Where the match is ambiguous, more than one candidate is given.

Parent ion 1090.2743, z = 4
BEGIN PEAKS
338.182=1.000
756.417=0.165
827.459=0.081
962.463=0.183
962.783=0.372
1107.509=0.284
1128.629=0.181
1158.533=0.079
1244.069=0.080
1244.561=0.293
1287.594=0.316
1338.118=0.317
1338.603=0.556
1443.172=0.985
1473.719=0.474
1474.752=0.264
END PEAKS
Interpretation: KADGSLALASTIGAGC[+57.0215]PLTSGDTPLLTC[+57.0215]DVWEHAYYIDYR
Confidence: 0.60
Marked peaks: 338.18 y2, 756.42 b8, 827.46 b9, 962.46 y24^3, 1107.51 y17^2, 1128.63 b12, 1244.07 y20^2, 1287.59 y21^2, 1338.12 y22^2, 1443.17 y24^2, 1473.72 b16

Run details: The sample under study is from Pseudomonas putida KT2440. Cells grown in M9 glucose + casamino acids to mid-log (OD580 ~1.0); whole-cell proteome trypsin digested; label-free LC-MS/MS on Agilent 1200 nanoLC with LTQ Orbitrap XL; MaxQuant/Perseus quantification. Sample conditions: strain: PaW85 (KT2440 isogenic); material: whole cells; genotype: truA deletion; medium: M9 glucose + casamino acids; time: mid-log phase. The protein sample was treated with trypsin for digestion. Data acquired on LTQ Orbitrap XL.